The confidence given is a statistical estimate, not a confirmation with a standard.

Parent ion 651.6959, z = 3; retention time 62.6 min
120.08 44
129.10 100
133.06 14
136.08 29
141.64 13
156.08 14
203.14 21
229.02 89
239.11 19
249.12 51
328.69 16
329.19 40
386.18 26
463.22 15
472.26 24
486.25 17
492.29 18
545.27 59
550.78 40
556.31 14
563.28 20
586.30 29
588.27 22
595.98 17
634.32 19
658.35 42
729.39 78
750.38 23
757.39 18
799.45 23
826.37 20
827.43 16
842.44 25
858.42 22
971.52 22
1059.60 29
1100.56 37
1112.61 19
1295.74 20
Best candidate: KRVELLQDELALSEPRG
P(correct): 0.90
PTMs: none
Theoretical neutral mass: 1952.0691 Da
Precursor mass error: -1.6 ppm
Explained intensity: 25%
Bond coverage: 6 of 16
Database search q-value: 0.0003
Protein: Protein phosphatase 1 regulatory subunit 21 (PPP1R21, Q6ZMI0)
Position in protein: 71-87
Peak identities: 329.19 y3 | 486.25 y9++ | 545.27 y5 | 556.31 b9++ | 658.35 y6 | 729.39 y7 | 971.52 y9 | 1295.74 b11

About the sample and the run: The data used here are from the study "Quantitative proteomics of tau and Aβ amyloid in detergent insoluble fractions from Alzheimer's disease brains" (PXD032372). Derived from Homo sapiens. Digestion: Lys-N. MS2 spectra: HCD, acquired on Orbitrap Eclipse.